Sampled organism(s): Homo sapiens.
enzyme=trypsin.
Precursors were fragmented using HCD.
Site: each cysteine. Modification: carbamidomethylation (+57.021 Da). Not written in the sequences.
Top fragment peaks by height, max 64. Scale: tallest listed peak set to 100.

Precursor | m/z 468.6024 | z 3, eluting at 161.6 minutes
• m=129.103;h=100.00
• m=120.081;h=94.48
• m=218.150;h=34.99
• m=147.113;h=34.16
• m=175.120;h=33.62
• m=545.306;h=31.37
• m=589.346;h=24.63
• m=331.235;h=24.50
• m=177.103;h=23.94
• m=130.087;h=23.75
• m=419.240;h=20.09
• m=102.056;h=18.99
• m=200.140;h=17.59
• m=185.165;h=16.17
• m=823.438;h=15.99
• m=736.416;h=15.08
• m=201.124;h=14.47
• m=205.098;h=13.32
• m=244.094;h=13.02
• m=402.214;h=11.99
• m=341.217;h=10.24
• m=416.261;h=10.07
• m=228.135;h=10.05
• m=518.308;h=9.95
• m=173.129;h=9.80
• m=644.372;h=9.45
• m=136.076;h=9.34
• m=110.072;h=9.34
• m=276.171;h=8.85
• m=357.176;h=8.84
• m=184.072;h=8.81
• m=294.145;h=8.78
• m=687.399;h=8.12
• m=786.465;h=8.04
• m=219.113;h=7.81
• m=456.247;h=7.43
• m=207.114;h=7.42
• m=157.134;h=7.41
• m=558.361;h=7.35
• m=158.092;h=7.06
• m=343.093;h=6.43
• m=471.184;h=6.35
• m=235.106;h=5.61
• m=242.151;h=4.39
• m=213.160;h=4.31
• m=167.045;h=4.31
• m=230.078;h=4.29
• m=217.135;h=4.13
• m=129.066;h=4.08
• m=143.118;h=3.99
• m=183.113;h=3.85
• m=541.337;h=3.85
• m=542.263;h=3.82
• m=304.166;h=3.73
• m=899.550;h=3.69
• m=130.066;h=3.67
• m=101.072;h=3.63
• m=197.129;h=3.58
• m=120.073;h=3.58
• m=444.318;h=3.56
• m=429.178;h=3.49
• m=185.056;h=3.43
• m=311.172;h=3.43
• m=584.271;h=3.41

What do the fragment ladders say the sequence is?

Neutral precursor mass: 1402.785 Da, from m/z 468.6024 at charge 3+.

y ions read from the C-terminal end; the starting point is water plus a proton (19.018):
y1 147.113: +128.095 = K
y2 218.150: +71.037 = A
y3 331.235: +113.085 = L/I
y4 444.318: +113.083 = L/I
y5 558.361: +114.043 = N
y6 687.399: +129.038 = E
y7 786.465: +99.066 = V
y8 899.550: +113.085 = L/I
Subtract the last y ion from the whole peptide (MH+): 504.24 = a gap, not read here

That gives <504.24>LVENLLAK; these steps do not settle the rest. L stands for leucine or isoleucine, which have the same mass.

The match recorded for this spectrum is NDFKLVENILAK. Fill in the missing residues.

504.24 = NDFK (calculated 504.233)
Calculated mass 1402.782 Da; observed 1402.785 Da.

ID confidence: 0.99
Interpreted peaks: 147.113 is y1 +K, 218.150 is y2 +A, 331.235 is y3 +L, 444.318 is y4 +I, 558.361 is y5 +N, 687.399 is y6 +E, 786.465 is y7 +V, 899.550 is y8 +L, 230.078 is b2 +ND, 129.103 is y1-H2O, 130.087 is y1-NH3, 200.140 is y2-H2O, 201.124 is y2-NH3, 541.337 is y5-NH3, 341.217 is NIL internal, 357.176 is ENI internal, 456.247 is LVEN internal, 102.056 is imm. E, 120.081 is imm. F